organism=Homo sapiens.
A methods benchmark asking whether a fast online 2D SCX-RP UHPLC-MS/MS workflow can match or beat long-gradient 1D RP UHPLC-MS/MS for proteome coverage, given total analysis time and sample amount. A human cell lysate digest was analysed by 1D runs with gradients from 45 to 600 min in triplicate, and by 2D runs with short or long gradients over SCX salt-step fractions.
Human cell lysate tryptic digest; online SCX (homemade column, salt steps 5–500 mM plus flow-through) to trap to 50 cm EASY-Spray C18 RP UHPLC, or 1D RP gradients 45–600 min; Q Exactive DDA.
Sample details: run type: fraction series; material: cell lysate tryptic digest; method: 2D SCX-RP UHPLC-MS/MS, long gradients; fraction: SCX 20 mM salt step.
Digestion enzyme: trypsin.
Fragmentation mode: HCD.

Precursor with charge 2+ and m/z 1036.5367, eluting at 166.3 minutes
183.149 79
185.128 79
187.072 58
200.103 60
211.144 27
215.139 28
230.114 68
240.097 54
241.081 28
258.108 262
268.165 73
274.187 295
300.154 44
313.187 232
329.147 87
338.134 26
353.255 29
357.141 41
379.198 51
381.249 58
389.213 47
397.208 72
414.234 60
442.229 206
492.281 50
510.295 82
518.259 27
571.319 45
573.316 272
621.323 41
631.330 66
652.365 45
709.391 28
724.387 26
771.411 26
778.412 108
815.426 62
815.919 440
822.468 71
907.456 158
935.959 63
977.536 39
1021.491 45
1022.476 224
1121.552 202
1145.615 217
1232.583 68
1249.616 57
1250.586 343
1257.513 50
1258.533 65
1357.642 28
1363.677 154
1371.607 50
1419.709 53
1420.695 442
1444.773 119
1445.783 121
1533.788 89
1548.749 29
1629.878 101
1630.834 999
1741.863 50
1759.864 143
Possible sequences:
- LAQEPLGLEVDQ(+0.98)FLEDVR (very high, 99%)
Molecular formula: C92H146N22O32
Calculated mass: 2071.0474 Da
Error: +5.5 ppm
Share of listed intensity explained: 76%
Stretches of unproven order: L1-A2, V17-R18
Assigned peaks:
- internal-PL-CO, 183.149
- b2, 185.128
- internal-AQ, 200.103
- internal-PL, 211.144
- internal-QE-CO, 230.114
- internal-QE-H2O, 240.097
- internal-QE, 258.108
- internal-PLG, 268.165
- y2, 274.187
- internal-GLE, 300.154
- b3, 313.187
- internal-AQE, 329.147
- internal-PLGL, 381.249
- y3, 389.213
- internal-EPLG, 397.208
- a4, 414.234
- b4, 442.229
- internal-PLGLE, 510.295
- y4, 518.259
- y5, 631.330
- b6, 652.365
- b7, 709.391
- y6, 778.412
- y14^2+, 815.919
- b8, 822.468
- y7, 907.456
- y16-NH3^2+, 935.959
- y8, 1022.476
- y9, 1121.552
- y10-H2O, 1232.583
- y10, 1250.586
- y11, 1363.677
- y12, 1420.695
- y13, 1533.788
- y14, 1630.834
- y15-H2O, 1741.863
- y15, 1759.864